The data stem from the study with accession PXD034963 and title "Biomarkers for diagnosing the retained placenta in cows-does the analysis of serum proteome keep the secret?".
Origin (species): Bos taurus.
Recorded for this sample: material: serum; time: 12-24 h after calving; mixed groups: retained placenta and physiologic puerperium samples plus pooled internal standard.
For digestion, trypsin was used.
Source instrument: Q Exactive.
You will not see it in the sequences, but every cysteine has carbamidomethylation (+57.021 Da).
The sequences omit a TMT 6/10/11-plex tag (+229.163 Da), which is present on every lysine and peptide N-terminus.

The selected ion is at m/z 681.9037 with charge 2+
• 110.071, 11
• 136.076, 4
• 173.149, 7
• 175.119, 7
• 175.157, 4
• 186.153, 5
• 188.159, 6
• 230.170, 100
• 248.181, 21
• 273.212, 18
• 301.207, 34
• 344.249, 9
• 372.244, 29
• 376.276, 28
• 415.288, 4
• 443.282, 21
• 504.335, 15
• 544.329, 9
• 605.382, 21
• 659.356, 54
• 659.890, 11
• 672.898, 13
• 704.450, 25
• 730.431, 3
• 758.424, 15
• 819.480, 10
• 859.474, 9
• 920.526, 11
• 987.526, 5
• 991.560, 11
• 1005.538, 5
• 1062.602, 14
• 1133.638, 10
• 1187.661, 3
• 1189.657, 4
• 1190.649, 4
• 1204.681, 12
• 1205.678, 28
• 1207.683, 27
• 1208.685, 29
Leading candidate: AAATDVTQK
Probability correct: 99%
Modifications: only the fixed ones
Elemental formula: C53[13C]8H105N13[15N]2O19
Calculated monoisotopic mass: 1361.7920 Da
Precursor mass error: +0.6 ppm
Backbone bonds with an ion: 8 of 8
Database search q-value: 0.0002
Protein's organism: Bos taurus
Annotation: {"376.276": "y1", "504.335": "y2", "605.382": "y3", "704.450": "y4", "819.480": "y5", "920.526": "y6", "991.560": "y7", "1062.602": "y8", "301.207": "b1", "372.244": "b2", "443.282": "b3", "544.329": "b4", "659.356": "b5", "758.424": "b6", "859.474": "b7", "987.526": "b8", "273.212": "a1", "344.249": "a2", "415.288": "a3", "730.431": "a6", "672.898": "precursor-H2O++", "230.170": "intact tag"}